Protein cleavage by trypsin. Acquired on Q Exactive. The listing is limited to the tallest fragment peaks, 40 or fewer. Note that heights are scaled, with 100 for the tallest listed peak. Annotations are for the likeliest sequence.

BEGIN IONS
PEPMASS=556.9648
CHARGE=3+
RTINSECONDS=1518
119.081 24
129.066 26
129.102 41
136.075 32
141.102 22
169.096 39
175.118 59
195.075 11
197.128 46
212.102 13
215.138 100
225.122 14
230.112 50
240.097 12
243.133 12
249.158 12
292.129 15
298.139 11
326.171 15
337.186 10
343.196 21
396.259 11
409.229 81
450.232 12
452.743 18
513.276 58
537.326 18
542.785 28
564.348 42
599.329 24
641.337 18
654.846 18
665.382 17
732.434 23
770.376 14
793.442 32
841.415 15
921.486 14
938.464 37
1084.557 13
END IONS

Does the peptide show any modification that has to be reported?
Modifications to report: none.

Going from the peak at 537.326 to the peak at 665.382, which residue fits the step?
The gap amounts to 128.056; the matching residue is glutamine (Q) at residue mass 128.059.

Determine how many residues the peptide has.
It contains 13 residues.

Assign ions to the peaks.
y(1)+ +R at 175.118; y(3)+ +PH at 409.229; y(4)+ +K at 537.326; y(5)+ +Q at 665.382; y(6)+ +Q at 793.442; y(8)+ +YQ at 1084.557; y(8)++ at 542.785; y(9)++ +L at 599.329; b(2)+ +EI at 243.133; y(7)-NH3++ at 452.743; y(10)-NH3++ at 654.846; b(2)-H2O+ at 225.122; b(3)-H2O+ at 326.171; a(2)+ at 215.138; int(TQ-H2O) at 212.102; int(TQ) at 230.112; int(YQ) at 292.129; int(ITQ) at 343.196; int(QQQK) at 513.276; Y immonium at 136.075

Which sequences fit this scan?
EITQLYQQQKPHR 99%

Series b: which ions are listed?
b2.

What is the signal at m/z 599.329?
The ion observed at m/z 599.329 is y(9)++. It represents the last 9 residues (LYQQQKPHR), charge 2+.